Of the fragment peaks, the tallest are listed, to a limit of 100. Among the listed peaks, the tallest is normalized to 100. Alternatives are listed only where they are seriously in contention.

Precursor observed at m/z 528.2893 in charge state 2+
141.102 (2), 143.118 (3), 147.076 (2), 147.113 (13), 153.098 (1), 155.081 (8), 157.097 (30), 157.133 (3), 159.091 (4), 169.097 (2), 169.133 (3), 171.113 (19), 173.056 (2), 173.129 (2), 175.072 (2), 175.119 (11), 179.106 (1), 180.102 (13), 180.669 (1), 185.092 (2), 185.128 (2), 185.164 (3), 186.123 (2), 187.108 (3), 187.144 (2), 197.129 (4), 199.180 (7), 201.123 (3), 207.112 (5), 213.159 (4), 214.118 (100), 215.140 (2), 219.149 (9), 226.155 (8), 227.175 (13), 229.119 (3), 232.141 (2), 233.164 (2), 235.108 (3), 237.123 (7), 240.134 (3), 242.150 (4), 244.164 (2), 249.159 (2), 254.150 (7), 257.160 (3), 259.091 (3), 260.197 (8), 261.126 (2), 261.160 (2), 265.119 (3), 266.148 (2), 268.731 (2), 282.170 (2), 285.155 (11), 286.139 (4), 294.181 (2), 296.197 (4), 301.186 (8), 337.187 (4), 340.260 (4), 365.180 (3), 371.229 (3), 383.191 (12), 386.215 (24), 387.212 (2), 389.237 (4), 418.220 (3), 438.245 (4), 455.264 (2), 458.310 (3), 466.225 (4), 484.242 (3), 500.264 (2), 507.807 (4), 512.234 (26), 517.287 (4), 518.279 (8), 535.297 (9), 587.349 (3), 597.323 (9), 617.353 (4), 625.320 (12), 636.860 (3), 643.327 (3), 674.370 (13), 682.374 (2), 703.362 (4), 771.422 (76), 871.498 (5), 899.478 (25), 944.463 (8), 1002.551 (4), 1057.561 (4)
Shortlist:
- (carb)-IGAPGVEEIK (0.85)
- something unlisted (0.15)
Modifications: carbamylation on the N-terminus | Elemental formula: C46H78N12O16 | Calculated monoisotopic mass: 1054.5659 Da | Taxon: Rattus norvegicus | Precursor neutral mass: 1054.564 Da
Fragment assignments:
141.102 int AP-CO
147.113 y1
155.081 int PG
157.097 b1
169.097 int AP
186.123 a2
201.123 int VE-CO
214.118 b2
229.119 int VE
254.150 int PGV
257.160 a3
259.091 int EE
260.197 y2
285.155 b3
286.139 int GVE
371.229 y3-H2O
383.191 int PGVE
386.215 y7 2+
389.237 y3
512.234 int PGVEE
518.279 y4
617.353 y5
625.320 int PGVEEI
674.370 y6
771.422 y7
899.478 y9

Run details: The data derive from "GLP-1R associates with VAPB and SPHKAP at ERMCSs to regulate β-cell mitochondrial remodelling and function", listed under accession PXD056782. Origin (species): Rattus norvegicus. The sample was digested using trypsin. Spectra were recorded on Q Exactive using HCD fragmentation.